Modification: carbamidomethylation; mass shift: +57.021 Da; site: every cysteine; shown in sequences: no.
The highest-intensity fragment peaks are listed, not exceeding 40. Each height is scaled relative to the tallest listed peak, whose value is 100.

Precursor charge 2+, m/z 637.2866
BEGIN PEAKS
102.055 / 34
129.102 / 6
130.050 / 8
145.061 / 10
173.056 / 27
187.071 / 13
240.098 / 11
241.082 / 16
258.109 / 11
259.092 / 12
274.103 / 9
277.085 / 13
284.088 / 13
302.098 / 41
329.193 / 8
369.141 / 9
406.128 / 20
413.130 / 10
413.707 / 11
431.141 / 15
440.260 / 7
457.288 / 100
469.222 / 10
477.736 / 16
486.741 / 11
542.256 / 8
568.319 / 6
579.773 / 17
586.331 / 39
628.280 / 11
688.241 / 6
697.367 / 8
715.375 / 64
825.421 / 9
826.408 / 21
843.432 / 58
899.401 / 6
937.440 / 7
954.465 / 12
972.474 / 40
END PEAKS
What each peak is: y(4) (457.288); y(5) (586.331); y(6) (715.375); y(7) (843.432); y(8) (972.474); y(8) 2+ (486.741); y(10) 2+ (579.773); b(2) (173.056); b(3) (302.098); b(4) (431.141); b(6) (688.241); y(1)-H2O (129.102); y(4)-NH3 (440.260); y(5)-H2O (568.319); y(6)-H2O (697.367); y(7)-H2O (825.421); y(7)-NH3 (826.408); y(7)-NH3 2+ (413.707); y(8)-H2O (954.465); y(8)-H2O 2+ (477.736); y(9)-H2O 2+ (542.256); b(3)-H2O (284.088); b(4)-H2O (413.130); a(2) (145.061); a(3) (274.103); p-H2O 2+ (628.280); internal-GE (187.071); internal-EQ-H2O (240.098); internal-EE-H2O (241.082); internal-EQ (258.109); internal-EE (259.092); immonium E (102.055)
First choice: DGEEQEEPRGK - 0.99
PTMs: none
Formula: C50H80N16O23
Calculated mass: 1272.5582 Da
Intensity explained: 89%
Species: Homo sapiens
Neutral mass: 1272.559 Da
Order not fixed by the main ion series: P8-K11

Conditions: The sample was obtained from Homo sapiens. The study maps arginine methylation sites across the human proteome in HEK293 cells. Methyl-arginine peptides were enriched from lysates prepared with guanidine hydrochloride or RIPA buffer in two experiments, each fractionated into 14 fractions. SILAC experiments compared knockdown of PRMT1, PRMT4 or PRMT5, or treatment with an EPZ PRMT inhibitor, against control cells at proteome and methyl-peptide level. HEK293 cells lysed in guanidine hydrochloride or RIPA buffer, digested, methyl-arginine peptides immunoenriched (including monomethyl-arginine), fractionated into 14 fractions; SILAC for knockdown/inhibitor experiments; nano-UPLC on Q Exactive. Digestion protease: trypsin. Fragmented using HCD.